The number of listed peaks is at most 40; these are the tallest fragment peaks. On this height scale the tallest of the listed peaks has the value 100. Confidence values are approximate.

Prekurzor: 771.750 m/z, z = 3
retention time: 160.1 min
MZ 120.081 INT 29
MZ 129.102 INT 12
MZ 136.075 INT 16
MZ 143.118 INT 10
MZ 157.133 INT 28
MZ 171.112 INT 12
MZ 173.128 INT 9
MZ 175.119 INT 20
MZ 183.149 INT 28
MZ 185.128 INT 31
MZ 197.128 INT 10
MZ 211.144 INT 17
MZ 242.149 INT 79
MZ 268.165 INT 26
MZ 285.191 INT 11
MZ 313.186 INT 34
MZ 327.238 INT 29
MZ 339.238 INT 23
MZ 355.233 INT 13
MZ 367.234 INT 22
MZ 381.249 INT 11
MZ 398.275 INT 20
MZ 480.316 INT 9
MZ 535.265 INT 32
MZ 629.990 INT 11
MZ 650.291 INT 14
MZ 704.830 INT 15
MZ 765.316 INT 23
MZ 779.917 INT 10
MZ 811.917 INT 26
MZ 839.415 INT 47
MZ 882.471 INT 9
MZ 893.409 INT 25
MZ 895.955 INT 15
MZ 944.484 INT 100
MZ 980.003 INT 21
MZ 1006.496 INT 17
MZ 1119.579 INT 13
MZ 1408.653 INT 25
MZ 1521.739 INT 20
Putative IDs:
1. LAGLAPIGVIC[+57.0215]EIIKDDGTMAR, confident, 99%
PTMs: carbamidomethylation on C11
Monoisotopic mass: 2312.2232 Da
Explained intensity: 79%
Bonds covered: 15 of 21
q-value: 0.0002
Explained peaks:
MZ 120.081 INT 29 none
MZ 129.102 INT 12 none
MZ 136.075 INT 16 none
MZ 143.118 INT 10 internal GL-CO
MZ 157.133 INT 28 a2+
MZ 171.112 INT 12 internal GL
MZ 173.128 INT 9 none
MZ 175.119 INT 20 y1+
MZ 183.149 INT 28 internal PI-CO
MZ 185.128 INT 31 b2+
MZ 197.128 INT 10 none
MZ 211.144 INT 17 internal PI
MZ 242.149 INT 79 b3+
MZ 268.165 INT 26 internal PIG
MZ 285.191 INT 11 none
MZ 313.186 INT 34 internal AGLA
MZ 327.238 INT 29 a4+
MZ 339.238 INT 23 none
MZ 355.233 INT 13 b4+
MZ 367.234 INT 22 internal PIGV
MZ 381.249 INT 11 none
MZ 398.275 INT 20 none
MZ 480.316 INT 9 internal PIGVI
MZ 535.265 INT 32 y5+
MZ 629.990 INT 11 none
MZ 650.291 INT 14 y6+
MZ 704.830 INT 15 y12++
MZ 765.316 INT 23 y7+
MZ 779.917 INT 10 none
MZ 811.917 INT 26 none
MZ 839.415 INT 47 y15++
MZ 882.471 INT 9 none
MZ 893.409 INT 25 y8+
MZ 895.955 INT 15 y16++
MZ 944.484 INT 100 y17++
MZ 980.003 INT 21 y18++
MZ 1006.496 INT 17 y9+
MZ 1119.579 INT 13 y10+
MZ 1408.653 INT 25 y12+
MZ 1521.739 INT 20 y13+

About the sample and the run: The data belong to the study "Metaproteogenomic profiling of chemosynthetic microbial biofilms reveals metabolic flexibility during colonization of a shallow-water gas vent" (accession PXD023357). Sample conditions: organism: microbial mat metagenome (Epsilon- and Gammaproteobacteria); material: filamentous microbial biofilm; setting: shallow-water marine gas vent, about 3 m depth; extract: total protein, Laemmli buffer and urea, in-gel trypsin digest; method: label-free nanoLC-MS/MS, C18, Q Exactive HF, data-dependent acquisition. Protease used: trypsin.